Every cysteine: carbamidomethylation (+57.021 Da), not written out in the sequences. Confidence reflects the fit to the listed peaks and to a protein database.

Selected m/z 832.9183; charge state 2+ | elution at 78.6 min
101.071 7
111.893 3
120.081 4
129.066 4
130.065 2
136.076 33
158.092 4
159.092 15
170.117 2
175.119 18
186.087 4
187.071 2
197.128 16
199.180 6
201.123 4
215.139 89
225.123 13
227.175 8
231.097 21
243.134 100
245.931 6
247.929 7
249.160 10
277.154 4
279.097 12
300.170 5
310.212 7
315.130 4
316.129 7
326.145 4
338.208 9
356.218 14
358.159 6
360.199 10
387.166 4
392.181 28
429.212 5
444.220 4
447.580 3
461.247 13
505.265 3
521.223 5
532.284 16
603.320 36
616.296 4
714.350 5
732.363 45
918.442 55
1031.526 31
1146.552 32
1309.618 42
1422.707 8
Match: ELIYDLWEAATGQR, secure
Elemental formula: C75H113N19O24
Calculated mass: 1663.8206 Da
Precursor mass error: +0.9 ppm
Matched intensity: 87%
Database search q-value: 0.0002
Order not shown by the fragments: E1-L2, G12-Q13
Fragment annotation:
101.071 7 imm. Q
111.893 3 n/a
120.081 4 n/a
129.066 4 n/a
130.065 2 n/a
136.076 33 imm. Y
158.092 4 y1-NH3
159.092 15 imm. W
170.117 2 n/a
175.119 18 y1
186.087 4 GQ internal
187.071 2 n/a
197.128 16 n/a
199.180 6 LI-CO internal
201.123 4 n/a
215.139 89 a2
225.123 13 b2-H2O
227.175 8 LI internal
231.097 21 n/a
243.134 100 b2
245.931 6 n/a
247.929 7 n/a
249.160 10 IY-CO internal
277.154 4 IY internal
279.097 12 YD internal
300.170 5 LW internal
310.212 7 n/a
315.130 4 n/a
316.129 7 WE internal
326.145 4 n/a
338.208 9 b3-H2O
356.218 14 b3
358.159 6 n/a
360.199 10 y3
387.166 4 WEA internal
392.181 28 IYD internal
429.212 5 LWE internal
444.220 4 y4-NH3
447.580 3 n/a
461.247 13 y4
505.265 3 LIYD internal
521.223 5 n/a
532.284 16 y5
603.320 36 y6
616.296 4 b5-H2O
714.350 5 y7-H2O
732.363 45 y7
918.442 55 y8
1031.526 31 y9
1146.552 32 y10
1309.618 42 y11
1422.707 8 y12

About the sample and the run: Organism of origin: Synechococcus elongatus PCC 7942 = FACHB-805. Recorded for this sample: strain: PCC 7942; material: isolated thylakoid membranes; genotype: wild type; medium: BG11; treatment: growth light (40 µmol photons m-2 s-1); time: 14 days. Proteins were digested with trypsin. Instrument: Q Exactive.